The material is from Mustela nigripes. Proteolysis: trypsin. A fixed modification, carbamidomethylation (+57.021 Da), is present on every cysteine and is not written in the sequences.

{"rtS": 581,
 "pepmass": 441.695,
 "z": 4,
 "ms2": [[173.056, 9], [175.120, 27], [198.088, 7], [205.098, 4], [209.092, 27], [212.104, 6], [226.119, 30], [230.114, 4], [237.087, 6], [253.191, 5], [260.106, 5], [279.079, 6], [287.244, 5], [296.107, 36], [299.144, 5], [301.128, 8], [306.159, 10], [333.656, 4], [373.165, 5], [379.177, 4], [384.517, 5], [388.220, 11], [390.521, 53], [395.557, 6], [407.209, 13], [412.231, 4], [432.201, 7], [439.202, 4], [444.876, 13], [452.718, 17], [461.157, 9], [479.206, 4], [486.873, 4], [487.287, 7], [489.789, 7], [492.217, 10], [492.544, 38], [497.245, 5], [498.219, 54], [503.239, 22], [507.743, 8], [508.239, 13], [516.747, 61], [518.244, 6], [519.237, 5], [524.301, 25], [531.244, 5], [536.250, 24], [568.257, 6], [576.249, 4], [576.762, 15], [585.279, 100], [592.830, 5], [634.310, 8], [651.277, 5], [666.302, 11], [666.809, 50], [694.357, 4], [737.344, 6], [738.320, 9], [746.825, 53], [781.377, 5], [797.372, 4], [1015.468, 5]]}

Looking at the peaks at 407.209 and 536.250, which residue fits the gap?
The peaks are 129.041 apart, matching glutamate (E) with residue mass 129.043.

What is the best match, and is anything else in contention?
DGVCYHQRPDETMR
Reliability: almost certain, 99%
Competing matches: none

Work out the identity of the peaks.
175.120 y1 +R, 306.159 y2 +M, 407.209 y3 +T, 536.250 y4 +E, 651.277 y5 +D, 452.718 y7 2+ +RP, 516.747 y8 2+ +Q, 585.279 y9 2+ +H, 390.521 y9 3+, 666.809 y10 2+ +Y, 444.876 y10 3+, 746.825 y11 2+ +C, 498.219 y11 3+, 531.244 y12 3+ +V, 173.056 b2 +DG, 486.873 b12 3+, 518.244 y4-H2O, 1015.468 y8-NH3, 507.743 y8-H2O 2+, 508.239 y8-NH3 2+, 576.762 y9-NH3 2+, 738.320 y11-NH3 2+, 260.106 VC internal, 301.128 YH internal, 461.157 CYH internal, 497.245 QRPD internal

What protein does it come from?
Transmembrane protein 190 (TMEM190, M3Y7X8, Mustela putorius), residues 64 to 77.